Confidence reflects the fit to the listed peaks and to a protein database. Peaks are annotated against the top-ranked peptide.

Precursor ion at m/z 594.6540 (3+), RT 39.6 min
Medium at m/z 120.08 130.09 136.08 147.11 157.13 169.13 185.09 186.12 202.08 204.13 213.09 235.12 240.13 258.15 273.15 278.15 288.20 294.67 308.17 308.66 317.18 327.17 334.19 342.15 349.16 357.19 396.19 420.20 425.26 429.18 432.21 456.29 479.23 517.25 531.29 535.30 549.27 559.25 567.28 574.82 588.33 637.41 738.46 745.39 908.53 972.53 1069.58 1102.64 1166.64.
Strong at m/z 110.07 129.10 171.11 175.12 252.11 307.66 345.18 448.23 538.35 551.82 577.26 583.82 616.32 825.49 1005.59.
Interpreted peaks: 175.12 (y1 +R), 288.20 (y2 +I), 425.26 (y3 +H), 538.35 (y4 +I), 637.41 (y5 +V), 738.46 (y6 +T), 825.49 (y7 +S), 972.53 (y8 +M(ox)), 1069.58 (y9 +P), 535.30 (y9 2+), 1166.64 (y10 +P), 583.82 (y10 2+), 334.19 (b3 +VPH), 448.23 (b4 +N), 273.15 (b5 2+ +P), 616.32 (b6 +A), 308.66 (b6 2+), 357.19 (b7 2+ +P), 479.23 (b9 2+ +PM(ox)), 908.53 (y8-CH4SO), 1005.59 (y9-CH4SO), 1102.64 (y10-CH4SO), 551.82 (y10-CH4SO 2+), 574.82 (y10-H2O 2+), 169.13 (a2), 235.12 (PH internal), 252.11 (HN internal), 342.15 (PPM(ox) internal), 349.16 (PHN internal), 420.20 (HNPA internal), 429.18 (PPM(ox)S internal), 517.25 (PHNPA internal), 110.07 (imm H)
Match: VPHNPAPPM(ox)STVIHIR (confidence 99%)
Mods: oxidation on M9 | Elemental formula: C79H128N24O21S | Calculated monoisotopic mass: 1780.9407 Da | Mass error: -0.3 ppm | Taxon: Homo sapiens | Measured neutral mass: 1780.940 Da

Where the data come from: The sample was taken from Homo sapiens. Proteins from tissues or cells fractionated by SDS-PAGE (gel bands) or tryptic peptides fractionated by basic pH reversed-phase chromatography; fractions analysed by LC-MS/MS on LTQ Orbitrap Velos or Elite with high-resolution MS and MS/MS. Conditions of this sample: clinical group: histologically normal; time: adult; material: testis; extract: SDS-PAGE gel protein fractionation; method: gel fractionation, LTQ Orbitrap Elite; fraction: 24. The method of fragmentation was HCD.